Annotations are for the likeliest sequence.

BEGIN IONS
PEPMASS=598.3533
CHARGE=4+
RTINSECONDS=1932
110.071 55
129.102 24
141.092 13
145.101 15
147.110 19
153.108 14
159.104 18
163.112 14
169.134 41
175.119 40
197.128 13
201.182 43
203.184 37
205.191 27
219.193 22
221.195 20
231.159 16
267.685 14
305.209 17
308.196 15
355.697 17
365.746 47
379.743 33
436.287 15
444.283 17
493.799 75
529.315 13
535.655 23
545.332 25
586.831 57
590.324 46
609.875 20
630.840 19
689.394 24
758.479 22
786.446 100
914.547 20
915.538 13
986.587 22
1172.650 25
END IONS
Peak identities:
ion	m/z
y1	175.12
y5	590.32
y6	689.39
y7	786.45
y8++	609.88
b1++	231.16
b4	758.48
b4++	379.74
b5++	436.29
b6	986.59
b6++	493.80
b7++	529.32
b8	1172.65
b8++	586.83
b9+++	535.66
b2-NH3	545.33
int(PV-CO)	169.13
int(PV)	197.13
cleaved tag	305.21
Call: [iTRAQ8plex]-RTPVIDADK[iTRAQ8plex]PVSSQLR (confident)
Elemental formula: C90[13C]14H180N30[15N]2O31; Calculated monoisotopic mass: 2389.3903 Da; Mass error: -2.6 ppm; Intensity explained: 56%; Measured neutral mass: 2389.384 Da

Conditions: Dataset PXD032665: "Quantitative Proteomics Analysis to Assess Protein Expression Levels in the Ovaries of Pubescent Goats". The origin of the sample is Capra hircus. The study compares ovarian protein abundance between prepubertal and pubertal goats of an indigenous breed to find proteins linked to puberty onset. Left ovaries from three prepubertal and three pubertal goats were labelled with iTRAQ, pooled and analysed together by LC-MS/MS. Sample details: strain: Anhui white goat; material: ovary; itraq mix: prepubertal and pubertal ovaries. The peptides come from proteins digested with trypsin. The mass spectrometer was Q Exactive HF.